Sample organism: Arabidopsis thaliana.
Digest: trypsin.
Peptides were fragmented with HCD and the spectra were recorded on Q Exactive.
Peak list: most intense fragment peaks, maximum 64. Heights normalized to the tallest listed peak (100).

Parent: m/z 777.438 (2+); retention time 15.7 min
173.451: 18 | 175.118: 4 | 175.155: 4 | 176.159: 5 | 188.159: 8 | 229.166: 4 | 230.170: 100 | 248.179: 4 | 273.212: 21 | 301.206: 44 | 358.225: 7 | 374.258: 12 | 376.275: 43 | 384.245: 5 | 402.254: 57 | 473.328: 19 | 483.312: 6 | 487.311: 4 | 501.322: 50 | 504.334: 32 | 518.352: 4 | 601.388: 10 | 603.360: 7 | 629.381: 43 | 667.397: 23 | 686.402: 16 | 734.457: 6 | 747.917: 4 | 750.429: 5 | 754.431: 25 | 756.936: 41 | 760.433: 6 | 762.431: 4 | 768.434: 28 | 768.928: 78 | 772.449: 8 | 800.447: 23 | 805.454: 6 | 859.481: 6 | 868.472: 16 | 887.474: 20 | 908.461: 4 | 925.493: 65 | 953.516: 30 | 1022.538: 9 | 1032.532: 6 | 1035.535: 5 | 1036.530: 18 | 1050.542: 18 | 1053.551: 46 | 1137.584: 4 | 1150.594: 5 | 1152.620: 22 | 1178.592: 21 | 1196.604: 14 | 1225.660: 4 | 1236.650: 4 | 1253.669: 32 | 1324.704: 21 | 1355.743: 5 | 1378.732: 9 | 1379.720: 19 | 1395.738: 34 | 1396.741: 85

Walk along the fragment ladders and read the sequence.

Neutral precursor mass: 1552.861 Da, from m/z 777.438 at charge 2+.

Beginning at water plus a proton (19.018), read the y ions from the C-terminus:
y1 376.275: +357.257 = K(+229.16)
y2 504.334: +128.059 = Q
y3 667.397: +163.063 = Y
y4 754.431: +87.034 = S
y5 868.472: +114.041 = N
y6 925.493: +57.021 = G
y7 1053.551: +128.058 = Q
y8 1152.620: +99.069 = V
y9 1253.669: +101.049 = T
From the last y ion to the intact peptide (MH+): 300.20 = A with the terminal +229.16

b ladder (N-terminus first), start = proton (1.007):
b1 301.206: +300.199 = A with the terminal +229.16
b2 402.254: +101.048 = T
b3 501.322: +99.068 = V
b4 629.381: +128.059 = Q
b5 686.402: +57.021 = G
b6 800.447: +114.045 = N
b7 887.474: +87.027 = S
b8 1050.542: +163.068 = Y
b9 1178.592: +128.050 = Q
How far from the last b ion to MH+ minus water? 357.27 = K(+229.16)

The matched sequence, (tmt)-ATVQGNSYQK(tmt), has a theoretical mass of 1552.862 Da.

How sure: very strong
Peak labels: 230.17 -> whole tag, 273.21 -> a1, 301.21 -> b1, 374.26 -> a2, 376.28 -> y1, 384.25 -> b2-H2O, 402.25 -> b2, 473.33 -> a3, 483.31 -> b3-H2O, 487.31 -> y2-NH3, 501.32 -> b3, 504.33 -> y2, 601.39 -> a4, 629.38 -> b4, 667.40 -> y3, 686.40 -> b5, 754.43 -> y4, 768.43 -> parent-H2O²⁺, 768.93 -> parent-NH3²⁺, 772.45 -> a6, 800.45 -> b6, 859.48 -> a7, 868.47 -> y5, 887.47 -> b7, 908.46 -> y6-NH3, 925.49 -> y6, 1032.53 -> b8-H2O, 1035.54 -> y7-H2O, 1036.53 -> y7-NH3, 1050.54 -> b8, 1053.55 -> y7, 1152.62 -> y8, 1178.59 -> b9, 1236.65 -> y9-NH3, 1253.67 -> y9